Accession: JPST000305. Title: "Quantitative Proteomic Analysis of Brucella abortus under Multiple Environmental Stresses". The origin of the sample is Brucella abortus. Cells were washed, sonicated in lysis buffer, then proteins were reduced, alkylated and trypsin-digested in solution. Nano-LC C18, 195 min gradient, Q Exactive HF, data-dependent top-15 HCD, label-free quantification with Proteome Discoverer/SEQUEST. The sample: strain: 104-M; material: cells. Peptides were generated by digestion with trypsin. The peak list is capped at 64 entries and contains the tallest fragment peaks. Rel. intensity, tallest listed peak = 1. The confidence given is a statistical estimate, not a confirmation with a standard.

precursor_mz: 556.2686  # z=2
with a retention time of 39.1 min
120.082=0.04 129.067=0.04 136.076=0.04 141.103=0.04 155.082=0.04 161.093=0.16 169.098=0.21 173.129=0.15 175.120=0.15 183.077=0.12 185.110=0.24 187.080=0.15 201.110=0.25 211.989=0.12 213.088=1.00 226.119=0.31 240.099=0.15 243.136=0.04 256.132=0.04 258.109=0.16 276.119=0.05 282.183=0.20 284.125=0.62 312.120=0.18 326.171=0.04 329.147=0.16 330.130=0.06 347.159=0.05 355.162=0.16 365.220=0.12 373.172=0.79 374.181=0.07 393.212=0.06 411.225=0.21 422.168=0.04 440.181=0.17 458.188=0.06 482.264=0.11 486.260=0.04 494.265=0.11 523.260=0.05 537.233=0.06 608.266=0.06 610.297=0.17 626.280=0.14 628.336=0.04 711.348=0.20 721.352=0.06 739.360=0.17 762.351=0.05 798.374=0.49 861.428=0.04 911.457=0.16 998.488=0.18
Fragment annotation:
mz,ion
161.09,y2
183.08,b2-H2O
258.11,y3-H2O
276.12,y3
282.18,internal-PAL
284.13,internal-PDA
312.12,b3-H2O
326.17,internal-LPD
329.15,internal-AEQ
330.13,b3
355.16,y4-H2O
373.17,y4
440.18,b4-H2O
458.19,b4
486.26,y5
494.27,internal-PALPD
537.23,b5-H2O
608.27,b6-H2O
626.28,b6
721.35,b7-H2O
739.36,b7
911.46,y9
Peptide matches: {"EAEQPALPDAA": "99%"}
Mods: none
Calculated mass: 1110.5193 Da
Precursor mass error: +3.0 ppm
Intensity explained: 43%
From protein: DNA-directed RNA polymerase subunit beta (rpoB, Q57CP8)
Protein positions: 1366-1376
Protein's organism: Brucella abortus
Precursor neutral mass: 1110.523 Da
Residues whose order the peaks leave open: E1-A2, P5-A6